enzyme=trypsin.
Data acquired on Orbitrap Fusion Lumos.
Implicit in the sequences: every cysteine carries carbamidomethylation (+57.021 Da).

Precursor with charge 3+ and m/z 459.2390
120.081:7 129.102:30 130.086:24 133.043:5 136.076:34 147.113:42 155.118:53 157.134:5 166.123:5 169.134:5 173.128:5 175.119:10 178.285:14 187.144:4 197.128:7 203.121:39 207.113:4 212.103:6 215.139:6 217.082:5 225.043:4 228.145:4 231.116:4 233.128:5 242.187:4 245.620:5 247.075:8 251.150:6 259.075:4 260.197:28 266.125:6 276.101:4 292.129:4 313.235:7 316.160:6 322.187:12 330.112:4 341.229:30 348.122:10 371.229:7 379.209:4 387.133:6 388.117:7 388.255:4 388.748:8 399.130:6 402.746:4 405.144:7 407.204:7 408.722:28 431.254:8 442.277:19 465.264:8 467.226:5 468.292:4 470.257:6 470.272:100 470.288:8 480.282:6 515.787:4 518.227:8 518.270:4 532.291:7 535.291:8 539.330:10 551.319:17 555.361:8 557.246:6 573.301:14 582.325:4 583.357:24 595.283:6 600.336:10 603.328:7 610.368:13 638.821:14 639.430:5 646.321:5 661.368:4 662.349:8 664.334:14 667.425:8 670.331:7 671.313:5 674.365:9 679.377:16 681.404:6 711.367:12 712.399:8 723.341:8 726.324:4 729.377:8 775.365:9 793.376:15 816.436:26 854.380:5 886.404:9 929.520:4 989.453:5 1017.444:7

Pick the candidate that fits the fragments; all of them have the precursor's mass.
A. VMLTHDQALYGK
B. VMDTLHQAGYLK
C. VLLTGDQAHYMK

B; VMDTLHQAGYLK. Matched b and y ions stand at 7 for A, 13 for B and 2 for C.

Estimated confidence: near certain
Fragment matches: 147.113: y1+; 260.197: y2+; 480.282: y4+; 551.319: y5+; 679.377: y6+; 816.436: y7+; 408.722: y7++; 929.520: y8+; 465.264: y8++; 515.787: y9++; 573.301: y10++; 638.821: y11++; 231.116: b2+; 129.102: y1-H2O+; 130.086: y1-NH3+; 242.187: y2-H2O+; 662.349: y6-NH3+; 203.121: a2+; 292.129: int(AGY); 330.112: int(MDT-H2O); 348.122: int(MDT); 379.209: int(LHQ); 467.226: int(DTLH); 136.076: immonium Y